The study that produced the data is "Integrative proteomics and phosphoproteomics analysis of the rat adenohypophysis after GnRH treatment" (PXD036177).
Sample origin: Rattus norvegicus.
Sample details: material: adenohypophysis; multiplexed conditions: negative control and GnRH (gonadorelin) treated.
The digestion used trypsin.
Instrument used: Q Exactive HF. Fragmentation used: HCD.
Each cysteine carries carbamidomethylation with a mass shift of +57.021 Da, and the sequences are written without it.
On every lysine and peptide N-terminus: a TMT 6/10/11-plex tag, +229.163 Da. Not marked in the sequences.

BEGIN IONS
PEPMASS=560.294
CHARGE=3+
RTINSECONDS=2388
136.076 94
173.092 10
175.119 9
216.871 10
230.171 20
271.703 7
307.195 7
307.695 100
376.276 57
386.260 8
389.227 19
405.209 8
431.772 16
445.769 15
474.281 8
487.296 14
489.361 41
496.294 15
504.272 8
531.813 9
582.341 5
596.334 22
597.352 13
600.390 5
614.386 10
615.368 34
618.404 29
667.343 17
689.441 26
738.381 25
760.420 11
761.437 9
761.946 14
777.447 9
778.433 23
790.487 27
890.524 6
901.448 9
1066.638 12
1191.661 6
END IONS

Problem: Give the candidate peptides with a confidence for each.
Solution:
* GVTQYYAYVTER [near certain, 99%]

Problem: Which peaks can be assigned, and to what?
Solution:
175.119  y1
405.209  y3
667.343  y5
738.381  y6
901.448  y7
386.260  b2
615.368  b4
778.433  b5
597.352  b4-H2O
760.420  b5-H2O
136.076  immonium Y
230.171  tag ion
Probably mixed in: RLDYITAEIK, charge 3, m/z 560.68; its peaks: y1 376.276, y2 489.361, b3 614.386, y3 618.404, y4 689.441, b4 777.447, y5 790.487, y7 1066.638, b8 1191.661